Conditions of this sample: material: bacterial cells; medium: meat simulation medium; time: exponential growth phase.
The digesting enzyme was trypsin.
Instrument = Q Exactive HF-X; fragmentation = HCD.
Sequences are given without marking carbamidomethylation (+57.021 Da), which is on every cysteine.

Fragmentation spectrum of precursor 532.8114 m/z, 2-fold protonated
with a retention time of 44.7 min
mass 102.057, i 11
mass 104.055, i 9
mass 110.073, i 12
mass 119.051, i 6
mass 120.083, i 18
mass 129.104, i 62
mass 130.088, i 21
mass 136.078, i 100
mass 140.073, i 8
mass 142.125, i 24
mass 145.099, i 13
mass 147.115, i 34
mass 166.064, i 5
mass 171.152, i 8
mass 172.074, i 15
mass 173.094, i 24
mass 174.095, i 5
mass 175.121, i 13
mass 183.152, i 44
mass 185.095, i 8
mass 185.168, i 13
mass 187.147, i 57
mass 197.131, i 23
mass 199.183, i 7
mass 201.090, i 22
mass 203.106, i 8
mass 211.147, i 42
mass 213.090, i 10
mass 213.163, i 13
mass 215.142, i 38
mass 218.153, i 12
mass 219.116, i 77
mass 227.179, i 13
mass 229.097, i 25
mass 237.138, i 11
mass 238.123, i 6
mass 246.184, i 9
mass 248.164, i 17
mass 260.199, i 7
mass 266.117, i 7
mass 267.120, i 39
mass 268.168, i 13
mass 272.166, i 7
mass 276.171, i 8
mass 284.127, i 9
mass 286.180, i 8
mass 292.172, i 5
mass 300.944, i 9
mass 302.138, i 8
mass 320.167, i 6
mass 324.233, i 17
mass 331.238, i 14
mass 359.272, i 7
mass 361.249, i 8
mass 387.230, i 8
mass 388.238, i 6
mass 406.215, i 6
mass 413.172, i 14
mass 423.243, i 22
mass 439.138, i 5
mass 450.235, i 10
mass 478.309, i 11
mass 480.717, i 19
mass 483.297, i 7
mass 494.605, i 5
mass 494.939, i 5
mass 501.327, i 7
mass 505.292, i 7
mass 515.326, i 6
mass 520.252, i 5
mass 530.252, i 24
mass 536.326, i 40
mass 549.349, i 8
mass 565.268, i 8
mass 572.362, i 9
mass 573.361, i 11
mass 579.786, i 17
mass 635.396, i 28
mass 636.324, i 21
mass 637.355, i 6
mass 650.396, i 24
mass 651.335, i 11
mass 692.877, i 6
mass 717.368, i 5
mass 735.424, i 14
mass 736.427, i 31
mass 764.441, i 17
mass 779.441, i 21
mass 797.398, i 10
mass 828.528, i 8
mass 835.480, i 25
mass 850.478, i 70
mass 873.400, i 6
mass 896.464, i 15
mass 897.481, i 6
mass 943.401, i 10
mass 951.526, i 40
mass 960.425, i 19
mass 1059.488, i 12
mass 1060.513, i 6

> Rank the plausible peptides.
#1 ITAETAFLAK [99%]

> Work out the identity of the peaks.
147.115  y1
218.153  y2
331.238  y3
478.309  y4
549.349  y5
650.396  y6
779.441  y7
850.478  y8
951.526  y9
215.142  b2
286.180  b3
129.104  y1-H2O
130.088  y1-NH3
197.131  b2-H2O
268.168  b3-H2O
187.147  a2
320.167  TAF internal
102.057  immonium E
120.083  immonium F
Probable co-eluting peptide: ETAEVLFTR, charge 2, m/z 533.29; its peaks: y1 175.121, y2 276.171, b3 302.138, y3 423.243, b5 530.252, y4 536.326, y5 635.396, y6 764.441, y7 835.480